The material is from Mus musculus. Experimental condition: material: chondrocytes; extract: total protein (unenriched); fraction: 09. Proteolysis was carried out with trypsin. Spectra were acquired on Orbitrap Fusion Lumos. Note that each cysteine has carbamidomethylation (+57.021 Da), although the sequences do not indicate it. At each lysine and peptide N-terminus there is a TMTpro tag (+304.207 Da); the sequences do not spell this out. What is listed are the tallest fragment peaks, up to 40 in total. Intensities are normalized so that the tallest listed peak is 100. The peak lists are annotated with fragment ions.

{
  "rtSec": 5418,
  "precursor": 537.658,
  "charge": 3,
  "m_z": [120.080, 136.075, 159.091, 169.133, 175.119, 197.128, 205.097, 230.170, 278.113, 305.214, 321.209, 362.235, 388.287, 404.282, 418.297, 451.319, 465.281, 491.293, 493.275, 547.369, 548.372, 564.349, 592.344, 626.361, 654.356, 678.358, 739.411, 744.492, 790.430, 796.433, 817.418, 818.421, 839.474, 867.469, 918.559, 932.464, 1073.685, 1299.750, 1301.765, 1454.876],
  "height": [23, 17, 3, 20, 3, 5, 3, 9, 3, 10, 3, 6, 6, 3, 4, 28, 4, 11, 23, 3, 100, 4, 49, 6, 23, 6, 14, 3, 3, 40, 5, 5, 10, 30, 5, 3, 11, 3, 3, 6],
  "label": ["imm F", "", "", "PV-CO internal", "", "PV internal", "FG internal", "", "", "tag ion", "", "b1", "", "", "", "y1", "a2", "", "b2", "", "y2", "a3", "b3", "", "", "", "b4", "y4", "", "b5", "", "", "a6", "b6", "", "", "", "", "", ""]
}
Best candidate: GMVFGAPVPK [0.99]
Elemental formula: C63[13C]14H125N13[15N]4O17S | Calculated mass: 1609.9511 Da | Bonds covered: 8 of 9 | Taxon: Mus musculus | Observed mass: 1609.952 Da | Stretches of unproven order: P7-V8